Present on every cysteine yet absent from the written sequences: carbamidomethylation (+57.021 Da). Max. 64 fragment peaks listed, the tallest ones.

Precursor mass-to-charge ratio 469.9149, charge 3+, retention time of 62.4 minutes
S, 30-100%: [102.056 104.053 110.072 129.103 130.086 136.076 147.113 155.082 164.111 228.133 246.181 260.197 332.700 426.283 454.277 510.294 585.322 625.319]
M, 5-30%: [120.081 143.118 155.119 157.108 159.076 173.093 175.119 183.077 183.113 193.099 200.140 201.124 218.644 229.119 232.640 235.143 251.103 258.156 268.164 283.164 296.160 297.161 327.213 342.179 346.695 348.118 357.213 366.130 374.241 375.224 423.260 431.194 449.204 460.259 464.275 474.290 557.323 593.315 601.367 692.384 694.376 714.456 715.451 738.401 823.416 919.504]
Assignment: RTPVMEGYVEVK (prob. 99%)
Mods: none; Molecular formula: C62H102N16O19S; Cleavages seen: 8 of 11; Protein's organism: Homo sapiens; Precursor neutral mass: 1406.723 Da
Peak identities: immonium E (102.056), immonium M (104.053), y1-18 (129.103), y1-17 (130.086), immonium Y (136.076), y1 (147.113), y2 (246.181), b2 (258.156), a3 (327.213), y3-18 (357.213), y3 (375.224), a4 (426.283), internal EGYV (449.204), b4 (454.277), y4 (474.290), a5 (557.323), b5 (585.322), y6 (694.376), y7 (823.416)
Probably co-isolated: GIRHEVININLK/3 at m/z 469.28, with y2 (260.197), y3 (374.241), b4 (464.275), b5 (593.315), y5 (601.367), b6 (692.384), b8 (919.504)

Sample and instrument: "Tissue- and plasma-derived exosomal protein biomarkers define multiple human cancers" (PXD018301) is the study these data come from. Organisms in this study: Homo sapiens and Mus musculus. Conditions of this sample: material: exosomes from cell culture supernatant; extract: sequential ultracentrifugation, tryptic digest. Proteolysis: trypsin. Fragmentation by HCD.